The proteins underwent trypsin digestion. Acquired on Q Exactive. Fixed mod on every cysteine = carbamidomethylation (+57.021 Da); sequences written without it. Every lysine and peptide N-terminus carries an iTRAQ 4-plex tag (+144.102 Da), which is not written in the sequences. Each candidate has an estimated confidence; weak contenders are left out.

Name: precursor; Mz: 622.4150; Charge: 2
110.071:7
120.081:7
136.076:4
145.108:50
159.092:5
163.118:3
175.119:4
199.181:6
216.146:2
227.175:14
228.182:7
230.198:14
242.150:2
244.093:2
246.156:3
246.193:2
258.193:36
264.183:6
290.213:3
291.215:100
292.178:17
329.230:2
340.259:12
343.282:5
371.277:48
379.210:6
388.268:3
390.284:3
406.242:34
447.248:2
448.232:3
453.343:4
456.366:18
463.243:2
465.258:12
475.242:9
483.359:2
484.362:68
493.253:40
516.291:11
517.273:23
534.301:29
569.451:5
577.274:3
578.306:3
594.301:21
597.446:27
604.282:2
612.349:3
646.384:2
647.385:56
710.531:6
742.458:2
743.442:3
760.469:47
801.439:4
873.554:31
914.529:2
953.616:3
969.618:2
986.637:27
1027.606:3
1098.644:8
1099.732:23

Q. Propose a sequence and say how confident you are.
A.
1) LLLLLQDK - 0.99

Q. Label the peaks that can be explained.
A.
291.215  y1
484.362  b3
647.385  y4
145.108  whole tag
371.277  b2
760.469  y5
258.193  b1
406.242  y2
873.554  y6
534.301  y3
986.637  y7
597.446  b4
517.273  y3-NH3
456.366  a3
227.175  internal-LL
230.198  a1
340.259  internal-LLL
516.291  y3-H2O
199.181  internal-LL-CO
710.531  b5
569.451  a4
343.282  a2
453.343  internal-LLLL
953.616  b7
743.442  y5-NH3
244.093  internal-QD
742.458  y5-H2O
969.618  y7-NH3
242.150  internal-LQ

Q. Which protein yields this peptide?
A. Outer dense fiber protein 2 (Odf2, A3KGV1), residues 307 to 314; number of other genes with the same peptide: 1.

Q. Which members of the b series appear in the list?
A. b1, b2, b3, b4, b5 and b7.

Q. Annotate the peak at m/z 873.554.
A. Peak at m/z 873.554, assigned y6: the last 6 residues (LLLQDK), charge 1+.

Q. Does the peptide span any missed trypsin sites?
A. Count: 0.